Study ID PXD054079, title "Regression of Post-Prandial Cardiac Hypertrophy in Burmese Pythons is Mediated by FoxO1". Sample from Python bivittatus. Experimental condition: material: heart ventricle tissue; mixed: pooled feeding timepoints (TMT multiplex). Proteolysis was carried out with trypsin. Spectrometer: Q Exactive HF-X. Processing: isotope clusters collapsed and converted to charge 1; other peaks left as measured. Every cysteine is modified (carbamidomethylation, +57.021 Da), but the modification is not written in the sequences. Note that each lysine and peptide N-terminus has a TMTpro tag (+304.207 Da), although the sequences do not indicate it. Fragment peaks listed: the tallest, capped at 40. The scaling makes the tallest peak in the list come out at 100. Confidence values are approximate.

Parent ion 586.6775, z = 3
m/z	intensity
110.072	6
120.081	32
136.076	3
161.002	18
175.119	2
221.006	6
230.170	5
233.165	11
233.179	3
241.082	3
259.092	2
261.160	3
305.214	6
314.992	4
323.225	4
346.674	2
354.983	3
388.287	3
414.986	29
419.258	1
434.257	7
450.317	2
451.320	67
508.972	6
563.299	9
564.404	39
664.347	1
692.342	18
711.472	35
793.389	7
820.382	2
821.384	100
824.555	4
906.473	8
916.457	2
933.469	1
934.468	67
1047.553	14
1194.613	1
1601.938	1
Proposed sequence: EEEELIFLK
Conf.: confident, 99%
PTMs: only the fixed ones | Formula: C69[13C]14H134N12[15N]4O24 | Intensity explained: 81% | Backbone bonds with an ion: 8 of 8 | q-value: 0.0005 | Measured neutral mass: 1757.011 Da
What each peak is:
- 451.320: y1 +K
- 564.404: y2 +L
- 711.472: y3 +F
- 824.555: y4 +I
- 434.257: b1 +E
- 563.299: b2 +E
- 692.342: b3 +E
- 821.384: b4 +E
- 934.468: b5 +L
- 1047.553: b6 +I
- 1194.613: b7 +F
- 916.457: b5-H2O
- 664.347: a3
- 793.389: a4
- 906.473: a5
- 233.165: internal-IF-CO
- 241.082: internal-EE-H2O
- 259.092: internal-EE
- 261.160: internal-IF
- 120.081: imm F
- 305.214: cleaved tag